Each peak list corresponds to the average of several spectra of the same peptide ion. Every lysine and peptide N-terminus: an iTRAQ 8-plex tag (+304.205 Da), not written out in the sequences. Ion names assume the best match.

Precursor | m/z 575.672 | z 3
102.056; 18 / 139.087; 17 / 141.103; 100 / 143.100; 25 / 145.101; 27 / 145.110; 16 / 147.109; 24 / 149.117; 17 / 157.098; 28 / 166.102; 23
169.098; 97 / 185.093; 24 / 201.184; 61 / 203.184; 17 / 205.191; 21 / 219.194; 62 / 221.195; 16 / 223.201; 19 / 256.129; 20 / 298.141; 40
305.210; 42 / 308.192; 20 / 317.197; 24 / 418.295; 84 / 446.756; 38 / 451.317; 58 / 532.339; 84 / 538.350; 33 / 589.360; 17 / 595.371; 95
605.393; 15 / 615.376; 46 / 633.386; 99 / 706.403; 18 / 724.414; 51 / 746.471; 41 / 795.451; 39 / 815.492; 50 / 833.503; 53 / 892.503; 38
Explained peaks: {"internal-PA-CO": 141.103, "b3": 633.386, "internal-PA": 169.098, "y3": 595.371, "b1": 418.295, "b2": 532.339, "y1": 451.317, "b5": 833.503, "y4": 724.414, "b5-H2O": 815.492, "b3-H2O": 615.376, "whole tag": 305.210, "b4": 746.471, "internal-PAE": 298.141, "y5": 795.451, "y6^2+": 446.756, "y6": 892.503, "y2": 538.350, "internal-SP-CO": 157.098, "internal-SP": 185.093, "internal-SPA": 256.129, "E immonium": 102.056, "y4-H2O": 706.403, "a3": 605.393}
Top hit: LNTLSPAEGSK [confident]
Monoisotopic mass: 1723.9930 Da | Backbone bonds with an ion: 10 of 10

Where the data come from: The material is from Escherichia coli. The peptide ions were fragmented by HCD.